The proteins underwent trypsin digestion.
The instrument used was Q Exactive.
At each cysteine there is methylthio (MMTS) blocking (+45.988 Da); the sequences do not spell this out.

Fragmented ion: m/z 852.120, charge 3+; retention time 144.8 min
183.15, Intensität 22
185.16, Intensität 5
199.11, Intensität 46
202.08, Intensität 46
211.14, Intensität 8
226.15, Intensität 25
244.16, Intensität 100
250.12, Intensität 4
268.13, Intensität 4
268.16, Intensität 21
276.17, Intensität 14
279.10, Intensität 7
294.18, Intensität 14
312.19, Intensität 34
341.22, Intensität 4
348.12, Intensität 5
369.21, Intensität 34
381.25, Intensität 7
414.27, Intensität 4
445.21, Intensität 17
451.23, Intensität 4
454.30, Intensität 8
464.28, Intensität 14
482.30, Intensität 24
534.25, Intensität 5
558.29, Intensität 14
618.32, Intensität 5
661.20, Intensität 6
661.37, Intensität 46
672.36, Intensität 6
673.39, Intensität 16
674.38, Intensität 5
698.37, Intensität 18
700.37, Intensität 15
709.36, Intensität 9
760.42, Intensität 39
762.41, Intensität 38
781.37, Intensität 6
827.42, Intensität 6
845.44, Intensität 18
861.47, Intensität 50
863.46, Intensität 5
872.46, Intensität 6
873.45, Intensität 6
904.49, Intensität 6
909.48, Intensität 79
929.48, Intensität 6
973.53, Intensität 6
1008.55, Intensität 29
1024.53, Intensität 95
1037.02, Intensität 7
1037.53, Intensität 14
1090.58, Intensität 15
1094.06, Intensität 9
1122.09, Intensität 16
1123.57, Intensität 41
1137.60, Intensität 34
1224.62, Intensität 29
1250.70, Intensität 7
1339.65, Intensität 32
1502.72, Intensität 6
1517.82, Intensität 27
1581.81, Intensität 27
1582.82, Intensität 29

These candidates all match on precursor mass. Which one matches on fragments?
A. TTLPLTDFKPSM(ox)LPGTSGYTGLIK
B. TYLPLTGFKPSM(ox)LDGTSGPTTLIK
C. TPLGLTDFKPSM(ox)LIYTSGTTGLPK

Option C. b and y ion matches: 0 for A, 0 for B and 19 for C.

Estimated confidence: very strong
What each peak is: 183.15 (internal-PL-CO) | 199.11 (b2) | 211.14 (internal-PL) | 226.15 (y2-H2O) | 244.16 (y2) | 268.16 (internal-PLG) | 276.17 (internal-FK) | 294.18 (b3-H2O) | 312.19 (b3) | 341.22 (a4) | 369.21 (b4) | 381.25 (internal-PLGL) | 414.27 (y4) | 445.21 (internal-PSM(ox)L) | 454.30 (a5) | 464.28 (b5-H2O) | 482.30 (b5) | 558.29 (internal-PSM(ox)LI) | 673.39 (y7) | 698.37 (b7) | 700.37 (b13-H2O++) | 709.36 (b13++) | 760.42 (y8) | 827.42 (b8-H2O) | 845.44 (b8) | 861.47 (y9) | 973.53 (b9) | 1024.53 (y10) | 1037.02 (y19++) | 1037.53 (y19++ 13C) | 1122.09 (y21++) | 1137.60 (y11) | 1250.70 (y12) | 1517.82 (y15-CH4SO) | 1581.81 (y15) | 1582.82 (y15 13C)